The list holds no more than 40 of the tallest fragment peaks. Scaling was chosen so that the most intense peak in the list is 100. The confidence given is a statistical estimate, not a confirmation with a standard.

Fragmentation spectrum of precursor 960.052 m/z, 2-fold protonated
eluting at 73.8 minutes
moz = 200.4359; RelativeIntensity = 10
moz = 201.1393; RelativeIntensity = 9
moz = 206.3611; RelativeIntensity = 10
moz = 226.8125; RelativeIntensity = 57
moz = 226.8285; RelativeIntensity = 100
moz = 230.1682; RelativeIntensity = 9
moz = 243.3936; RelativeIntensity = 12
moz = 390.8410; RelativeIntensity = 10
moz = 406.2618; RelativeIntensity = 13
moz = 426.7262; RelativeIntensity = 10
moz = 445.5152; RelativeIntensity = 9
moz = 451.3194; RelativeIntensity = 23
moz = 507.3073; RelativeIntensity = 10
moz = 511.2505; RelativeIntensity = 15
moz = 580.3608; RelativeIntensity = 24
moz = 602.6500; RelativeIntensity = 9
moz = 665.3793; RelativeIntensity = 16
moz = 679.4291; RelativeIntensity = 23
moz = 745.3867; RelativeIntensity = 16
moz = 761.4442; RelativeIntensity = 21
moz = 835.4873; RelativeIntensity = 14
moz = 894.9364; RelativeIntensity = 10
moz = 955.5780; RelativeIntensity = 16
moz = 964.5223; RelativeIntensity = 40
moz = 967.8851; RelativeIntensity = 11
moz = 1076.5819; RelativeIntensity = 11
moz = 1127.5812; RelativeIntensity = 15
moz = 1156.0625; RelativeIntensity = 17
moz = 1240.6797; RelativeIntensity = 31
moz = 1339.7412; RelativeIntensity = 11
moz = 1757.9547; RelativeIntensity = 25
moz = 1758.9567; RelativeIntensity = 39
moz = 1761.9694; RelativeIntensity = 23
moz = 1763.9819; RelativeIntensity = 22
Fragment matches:
mz,ion
406.2618,b1
451.3194,y1
507.3073,b2
580.3608,y2
665.3793,b4
679.4291,y3
835.4873,b6
955.5780,y5
964.5223,b7
1127.5812,b8
1240.6797,b9
1339.7412,b10
Match: [TMTpro]-TTASGLQ[Deamidated]YIVEK[TMTpro] (very high)
Molecular formula: C74[13C]14H145N15[15N]4O27
Bonds covered: 9 of 11
From protein: Peptidyl-prolyl cis-trans isomerase (fkpA, Q6MK44)
Position in protein: 117-128
Precursor neutral mass: 1918.089 Da
Stretches of unproven order: A3-S4, G5-L6

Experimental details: enzyme=trypsin. Mass spectrometer used: Orbitrap Fusion Lumos.